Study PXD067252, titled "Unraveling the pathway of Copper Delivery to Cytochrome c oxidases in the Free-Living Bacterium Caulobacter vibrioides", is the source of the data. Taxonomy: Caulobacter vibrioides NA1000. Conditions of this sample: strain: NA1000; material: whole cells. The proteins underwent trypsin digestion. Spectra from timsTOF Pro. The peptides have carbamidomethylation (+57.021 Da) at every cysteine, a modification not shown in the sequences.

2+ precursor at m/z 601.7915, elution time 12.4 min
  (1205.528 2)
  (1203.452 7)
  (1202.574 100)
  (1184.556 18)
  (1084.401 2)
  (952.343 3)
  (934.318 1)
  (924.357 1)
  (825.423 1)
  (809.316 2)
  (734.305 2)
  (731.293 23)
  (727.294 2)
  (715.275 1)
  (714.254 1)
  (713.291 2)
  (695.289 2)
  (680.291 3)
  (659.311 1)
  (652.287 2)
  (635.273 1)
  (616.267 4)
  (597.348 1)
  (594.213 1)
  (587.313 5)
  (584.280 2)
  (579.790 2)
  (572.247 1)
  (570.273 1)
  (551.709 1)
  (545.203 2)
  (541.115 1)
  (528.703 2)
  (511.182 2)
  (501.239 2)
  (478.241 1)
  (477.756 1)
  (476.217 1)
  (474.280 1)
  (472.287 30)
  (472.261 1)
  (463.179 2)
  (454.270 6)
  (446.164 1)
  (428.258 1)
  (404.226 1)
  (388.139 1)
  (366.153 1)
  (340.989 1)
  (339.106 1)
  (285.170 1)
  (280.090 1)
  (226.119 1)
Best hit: QRTDDDPTVR, high, 90%
Chemical formula: C47H79N17O20
Precursor mass error: -0.2 ppm
Share of listed intensity explained: 64%
Bond coverage: 4 of 9
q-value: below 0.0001
Protein: Ribonuclease P protein component (rnpA, B8H1E9)
Taxon: Caulobacter vibrioides
Measured neutral mass: 1201.568 Da
Annotated peaks:
b2+	285.17
b6++	366.15
y4+	472.29
b4+	501.24
y5+	587.31
b5+	616.27
b6+	731.29
parent+	1202.57